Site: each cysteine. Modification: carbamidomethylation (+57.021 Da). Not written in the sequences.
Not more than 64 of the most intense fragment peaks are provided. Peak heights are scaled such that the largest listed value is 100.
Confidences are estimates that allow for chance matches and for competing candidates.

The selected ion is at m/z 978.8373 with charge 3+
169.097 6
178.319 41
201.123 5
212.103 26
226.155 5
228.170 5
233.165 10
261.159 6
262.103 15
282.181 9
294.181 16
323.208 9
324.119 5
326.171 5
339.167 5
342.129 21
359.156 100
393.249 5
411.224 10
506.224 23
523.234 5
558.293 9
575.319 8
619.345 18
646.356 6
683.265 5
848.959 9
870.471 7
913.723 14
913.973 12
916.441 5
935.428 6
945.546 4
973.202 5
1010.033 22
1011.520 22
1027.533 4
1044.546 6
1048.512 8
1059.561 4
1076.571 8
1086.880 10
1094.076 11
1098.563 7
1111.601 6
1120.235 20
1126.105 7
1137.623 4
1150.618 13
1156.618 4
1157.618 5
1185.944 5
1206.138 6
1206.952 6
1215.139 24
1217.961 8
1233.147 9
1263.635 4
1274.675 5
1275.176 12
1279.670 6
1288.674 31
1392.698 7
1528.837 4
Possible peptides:
1. KFEGIACEISKQKISEGLPALEFPNE: 0.90
Modifications: only the fixed ones; Formula: C131H208N32O42S; Monoisotopic mass: 2933.4845 Da; Error: +1.9 ppm; Share of listed intensity explained: 54%; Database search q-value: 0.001; Observed mass: 2933.490 Da; Cleavage: one end was not made by the enzyme
Matched peaks:
* 359.16 = y3
* 1288.67 = b23^2
* 212.10 = PN internal
* 1215.14 = b22^2
* 506.22 = y4
* 1010.03 = b18^2
* 1011.52 = y9-H2O
* 342.13 = y3-NH3
* 262.10 = y2
* 1150.62 = b21^2
* 1094.08 = b20^2
* 411.22 = PALE internal
* 282.18 = LPA internal
* 558.29 = b5-NH3
* 1048.51 = b9
* 575.32 = b5
* 646.36 = b6
* 1279.67 = b23-H2O^2
* 935.43 = b8
* 169.10 = PA internal
* 1206.14 = b22-H2O^2
* 916.44 = y8
* 201.12 = IS internal
* 1263.64 = b11

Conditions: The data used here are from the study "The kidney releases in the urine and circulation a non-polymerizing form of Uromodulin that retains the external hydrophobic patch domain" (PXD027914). Organism of origin: Homo sapiens. Conditions of this sample: method: Orbitrap Fusion Lumos, chymotrypsin digest, EThcD. Peptides were produced with chymotrypsin as the protease. Fragmentation was carried out by HCD.